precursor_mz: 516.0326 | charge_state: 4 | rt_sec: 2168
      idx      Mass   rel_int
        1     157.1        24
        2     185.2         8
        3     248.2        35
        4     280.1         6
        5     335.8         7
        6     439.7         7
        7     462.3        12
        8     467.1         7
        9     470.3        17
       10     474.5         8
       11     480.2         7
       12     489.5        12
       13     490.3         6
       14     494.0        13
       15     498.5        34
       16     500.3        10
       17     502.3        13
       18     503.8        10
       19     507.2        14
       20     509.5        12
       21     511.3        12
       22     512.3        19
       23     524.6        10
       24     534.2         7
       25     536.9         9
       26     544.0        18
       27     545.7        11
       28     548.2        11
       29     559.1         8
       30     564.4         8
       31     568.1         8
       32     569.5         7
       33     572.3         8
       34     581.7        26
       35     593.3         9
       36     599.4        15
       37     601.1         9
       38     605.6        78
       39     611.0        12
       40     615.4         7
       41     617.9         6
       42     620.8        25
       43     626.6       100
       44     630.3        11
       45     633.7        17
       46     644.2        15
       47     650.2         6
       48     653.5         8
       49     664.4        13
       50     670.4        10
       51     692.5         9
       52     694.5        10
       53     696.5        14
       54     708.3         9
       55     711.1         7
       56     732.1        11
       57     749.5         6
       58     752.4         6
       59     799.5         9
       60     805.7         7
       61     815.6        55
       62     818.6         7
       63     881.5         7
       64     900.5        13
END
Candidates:
  ALGGKHQIKEVTEAHVDTK (0.99)
Molecular formula: C89H149N27O29
Calculated monoisotopic mass: 2060.1015 Da
Precursor mass error: -0.1 ppm
Cleavages seen: 9 of 18
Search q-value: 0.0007
Protein: Glutamine amidotransferase-like class 1 domain-containing protein 3, mitochondrial (GATD3, A0ABM5FY16)
Taxon: Pogona vitticeps
Ions assigned: 157.1 a2; 185.2 b2; 248.2 y2; 335.8 y6^2; 462.3 y4; 500.3 y9^2 or y13^3; 564.4 b6; 581.7 b11^2; 599.4 y5; 605.6 b17^3; 626.6 y17^3; 664.4 a7 or y18^3; 670.4 y6; 692.5 b7; 696.5 b13^2; 732.1 b14^2; 749.5 y13^2; 799.5 y7; 900.5 y8

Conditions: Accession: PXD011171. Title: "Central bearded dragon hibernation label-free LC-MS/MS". The material is from Pogona vitticeps. Digestion was done with trypsin. MS/MS acquired on Orbitrap Fusion Lumos. MS2 resolution: low (0.5 m/z tolerance).